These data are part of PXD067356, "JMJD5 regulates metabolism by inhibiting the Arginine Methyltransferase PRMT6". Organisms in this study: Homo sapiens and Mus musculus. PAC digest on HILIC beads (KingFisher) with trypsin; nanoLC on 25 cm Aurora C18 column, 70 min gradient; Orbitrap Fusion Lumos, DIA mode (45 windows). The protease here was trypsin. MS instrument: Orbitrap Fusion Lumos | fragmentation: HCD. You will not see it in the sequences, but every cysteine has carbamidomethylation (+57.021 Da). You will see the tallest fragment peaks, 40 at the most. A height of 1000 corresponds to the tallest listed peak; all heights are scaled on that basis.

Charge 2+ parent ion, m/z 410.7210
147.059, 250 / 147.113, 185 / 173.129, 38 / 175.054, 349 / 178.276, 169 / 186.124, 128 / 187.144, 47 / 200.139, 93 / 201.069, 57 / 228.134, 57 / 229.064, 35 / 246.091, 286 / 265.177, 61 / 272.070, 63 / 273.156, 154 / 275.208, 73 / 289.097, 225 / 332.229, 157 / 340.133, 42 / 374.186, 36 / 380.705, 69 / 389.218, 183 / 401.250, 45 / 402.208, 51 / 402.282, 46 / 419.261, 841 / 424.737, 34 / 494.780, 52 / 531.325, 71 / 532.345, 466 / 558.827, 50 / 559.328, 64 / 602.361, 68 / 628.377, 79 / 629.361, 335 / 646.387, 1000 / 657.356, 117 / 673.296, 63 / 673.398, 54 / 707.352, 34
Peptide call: [Carbamyl]-MNISGKK
Probability correct: 90%
PTMs: carbamylation on the N-terminus
Error: +0.2 ppm
Cleavages seen: 6 of 6
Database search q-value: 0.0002
Protein's organism: Homo sapiens
Order taken from the database: none
Ions assigned:
147.059,a1
147.113,y1
175.054,b1
186.124,int. GK
200.139,int. NI-CO
228.134,int. NI
272.070,b2-NH3
273.156,int. SGK
275.208,y2
289.097,b2
332.229,y3
374.186,a3
401.250,y4-H2O
402.208,precursor-NH3(2+)
419.261,y4
532.345,y5
628.377,y6-H2O
629.361,y6-NH3
646.387,y6